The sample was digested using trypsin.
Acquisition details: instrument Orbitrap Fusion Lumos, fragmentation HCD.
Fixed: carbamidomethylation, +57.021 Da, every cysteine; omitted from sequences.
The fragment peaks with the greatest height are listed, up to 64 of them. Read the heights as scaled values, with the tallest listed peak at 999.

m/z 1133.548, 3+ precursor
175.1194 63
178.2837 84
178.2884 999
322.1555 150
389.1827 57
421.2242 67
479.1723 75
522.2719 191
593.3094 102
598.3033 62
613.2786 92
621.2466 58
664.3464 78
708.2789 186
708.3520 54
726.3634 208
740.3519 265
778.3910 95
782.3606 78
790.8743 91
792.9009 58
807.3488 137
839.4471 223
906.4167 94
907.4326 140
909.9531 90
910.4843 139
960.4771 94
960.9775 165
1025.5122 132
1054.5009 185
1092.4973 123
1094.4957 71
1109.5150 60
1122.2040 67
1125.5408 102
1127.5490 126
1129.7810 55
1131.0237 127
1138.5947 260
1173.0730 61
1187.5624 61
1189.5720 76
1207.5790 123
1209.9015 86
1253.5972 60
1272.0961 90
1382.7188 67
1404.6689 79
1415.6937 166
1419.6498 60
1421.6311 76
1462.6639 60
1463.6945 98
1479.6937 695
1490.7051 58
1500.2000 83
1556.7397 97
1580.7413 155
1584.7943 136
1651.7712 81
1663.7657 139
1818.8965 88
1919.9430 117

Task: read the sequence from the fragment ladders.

Given a precursor m/z of 1133.548 and a charge of 3+, the neutral mass equals 3397.622 Da.

Reading the y ions from the C-terminus, with water plus a proton (19.018) as the start:
y1 175.1194: +156.1016 = R
y2 322.1555: +147.0361 = M(+15.99)
y3 421.2242: +99.0687 = V
y4 522.2719: +101.0477 = T
y5 593.3094: +71.0375 = A
y6 664.3464: +71.0370 = A
y7 778.3910: +114.0446 = N
y8 907.4326: +129.0416 = E
y9 1054.5009: +147.0683 = F
y10 1125.5408: +71.0399 = A
y11 1253.5972: +128.0564 = Q
y13 1479.6937: +226.0965 = a gap, perhaps E + P
y14 1580.7413: +101.0476 = T
y15 1651.7712: +71.0299 = A
Spacing between the final y ion and MH+: 1746.86 = residues left unassigned

Start at 1.007 (a proton) and follow the b series from the N-terminus:
b? 613.2786: +612.2713 = residues left unassigned
b? 726.3634: +113.0848 = L/I
b? 839.4471: +113.0837 = L/I
b? 910.4843: +71.0372 = A
b? 1025.5122: +115.0279 = D
b? 1138.5947: +113.0825 = L/I
b? 1382.7188: +244.1241 = a gap, perhaps F + P, or L/I + M
b? 1584.7943: +202.0755 = a gap, perhaps A + M, or D + S, or T + T
b? 1818.8965: +234.1022 = a gap, perhaps A + Y, or F + S, or H + P
b? 1919.9430: +101.0465 = T

b 1584.7943 plus y 1651.7712 differs from the neutral mass plus two protons by 163.07 = Y

These steps get as far as <612.2713>LLADL<244.1241><202.0755>YAT<226.0965>QAFENAATVM(ox)R, leaving the gaps open. Leu and Ile weigh the same, so both are written L.

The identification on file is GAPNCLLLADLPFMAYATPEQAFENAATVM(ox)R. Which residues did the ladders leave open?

GAPNC(cam)L weighs 612.269, for the gap of 612.2713.
PF weighs 244.121, for the gap of 244.1241.
MA weighs 202.078, for the gap of 202.0755.
PE weighs 226.095, for the gap of 226.0965.
The whole peptide comes to 3397.615 Da, against 3397.622 measured.

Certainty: confident, 99%
Fragment ions: y1 (175.1194); y2 (322.1555); y3 (421.2242); y4 (522.2719); y5 (593.3094); int PNCLL (598.3033); b6 (613.2786); y6 (664.3464); b7-H2O (708.3520); b7 (726.3634); y13²⁺ (740.3519); y7 (778.3910); y14-NH3²⁺ (782.3606); y14²⁺ (790.8743); b8 (839.4471); y8 (907.4326); b9 (910.4843); b10 (1025.5122); y9 (1054.5009); y10 (1125.5408); prec-H2O³⁺ (1127.5490); y20²⁺ (1131.0237); b11 (1138.5947); y21²⁺ (1187.5624); y11 (1253.5972); y23-NH3²⁺ (1272.0961); b13 (1382.7188); y13-CH4SO (1415.6937); y13-NH3 (1462.6639); y13 (1479.6937); y14 (1580.7413); b15 (1584.7943); y15 (1651.7712); b17 (1818.8965); b18 (1919.9430)